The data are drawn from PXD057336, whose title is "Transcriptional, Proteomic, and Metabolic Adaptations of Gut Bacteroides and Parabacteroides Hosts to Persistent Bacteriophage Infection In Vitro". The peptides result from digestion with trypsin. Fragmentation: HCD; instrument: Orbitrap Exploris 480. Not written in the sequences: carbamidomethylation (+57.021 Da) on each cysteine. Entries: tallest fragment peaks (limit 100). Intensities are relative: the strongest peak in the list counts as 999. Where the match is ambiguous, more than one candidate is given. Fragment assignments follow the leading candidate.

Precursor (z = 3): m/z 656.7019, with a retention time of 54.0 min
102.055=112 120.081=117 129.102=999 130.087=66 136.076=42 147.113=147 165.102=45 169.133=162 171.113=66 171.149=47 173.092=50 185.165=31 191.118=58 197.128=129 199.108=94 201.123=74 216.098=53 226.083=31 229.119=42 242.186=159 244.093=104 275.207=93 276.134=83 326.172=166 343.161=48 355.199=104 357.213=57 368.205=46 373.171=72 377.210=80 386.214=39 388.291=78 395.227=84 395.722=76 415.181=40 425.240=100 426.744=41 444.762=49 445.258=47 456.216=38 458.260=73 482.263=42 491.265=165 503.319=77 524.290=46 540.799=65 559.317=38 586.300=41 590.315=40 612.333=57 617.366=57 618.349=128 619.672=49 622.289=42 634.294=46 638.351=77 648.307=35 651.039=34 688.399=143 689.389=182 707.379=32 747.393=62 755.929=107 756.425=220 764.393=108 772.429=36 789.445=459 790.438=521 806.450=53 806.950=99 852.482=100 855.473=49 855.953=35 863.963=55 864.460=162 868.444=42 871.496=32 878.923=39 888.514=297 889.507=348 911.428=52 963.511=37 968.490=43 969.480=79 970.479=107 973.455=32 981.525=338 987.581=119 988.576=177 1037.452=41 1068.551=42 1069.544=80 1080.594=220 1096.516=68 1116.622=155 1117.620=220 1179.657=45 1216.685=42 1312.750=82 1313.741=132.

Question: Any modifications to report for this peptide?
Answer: No modification to report.

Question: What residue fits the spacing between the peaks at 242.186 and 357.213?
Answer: For a gap of 115.027, the match is aspartate (D), with residue mass 115.027.

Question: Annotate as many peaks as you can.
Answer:
| m/z | ion |
|---|---|
| 147.113 | y1 |
| 275.207 | y2 |
| 388.291 | y3 |
| 503.319 | y4 |
| 617.366 | y5 |
| 688.399 | y6 |
| 789.445 | y7 |
| 395.227 | y7++ |
| 888.514 | y8 |
| 444.762 | y8++ |
| 987.581 | y9 |
| 1116.622 | y10 |
| 1312.750 | y12 |
| 755.929 | y14++ |
| 806.450 | y15++ |
| 863.963 | y16++ |
| 242.186 | b2 |
| 357.213 | b3 |
| 458.260 | b4 |
| 377.210 | b7++ |
| 852.482 | b8 |
| 426.744 | b8++ |
| 981.525 | b9 |
| 491.265 | b9++ |
| 1080.594 | b10 |
| 540.799 | b10++ |
| 1179.657 | b11 |
| 129.102 | y1-H2O |
| 130.087 | y1-NH3 |
| 871.496 | y8-NH3 |
| 638.351 | b6-H2O |
| 368.205 | b7-H2O++ |
| 963.511 | b9-H2O |
| 482.263 | b9-H2O++ |
| 326.172 | internal PVE |
| 343.161 | internal NDI |
| 415.181 | internal DTPT |
| 425.240 | internal PVEV |
| 102.055 | imm. E |
| 806.950 | y15++ M+1 |

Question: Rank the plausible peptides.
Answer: LKDTPTPVEVVTANDIKK
Probability correct: 0.99

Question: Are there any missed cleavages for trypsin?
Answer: Yes, 2: after K2 and K17.

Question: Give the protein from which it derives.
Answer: TonB-dependent receptor (EAJ06_16850, A0A4Q5HCW7, Bacteroides intestinalis), residues 48 to 65 (shared; other genes: 4).